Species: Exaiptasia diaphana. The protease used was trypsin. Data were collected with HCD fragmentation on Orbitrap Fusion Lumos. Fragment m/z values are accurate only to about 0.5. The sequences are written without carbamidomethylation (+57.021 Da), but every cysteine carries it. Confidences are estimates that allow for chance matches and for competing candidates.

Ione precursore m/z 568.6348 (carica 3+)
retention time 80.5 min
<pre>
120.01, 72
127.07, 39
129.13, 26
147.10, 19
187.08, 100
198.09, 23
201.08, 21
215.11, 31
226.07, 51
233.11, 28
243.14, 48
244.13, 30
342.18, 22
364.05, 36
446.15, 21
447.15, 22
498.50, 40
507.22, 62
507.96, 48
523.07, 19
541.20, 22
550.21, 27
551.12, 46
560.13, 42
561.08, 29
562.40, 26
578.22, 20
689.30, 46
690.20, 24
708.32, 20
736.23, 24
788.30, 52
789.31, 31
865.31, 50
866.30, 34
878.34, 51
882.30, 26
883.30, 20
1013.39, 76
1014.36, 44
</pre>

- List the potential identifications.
  TITDFLPQVENIGEK
ID confidence: 0.99

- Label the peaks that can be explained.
  147.10 is y1+; 446.15 is y4+; 560.13 is y5+; 689.30 is y6+; 1013.39 is y9+; 507.22 is y9++; 215.11 is b2+; 578.22 is b5+; 507.96 is b9++; 736.23 is y13-H2O++; 187.08 is a2+; 550.21 is a5+; 788.30 is y7+ or b7+; 120.01 is immonium F; 690.20 is y6+ isotope; 1014.36 is y9+ isotope

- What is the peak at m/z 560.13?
  m/z 560.13, ion y5+, the last 5 residues (NIGEK), charge 1+.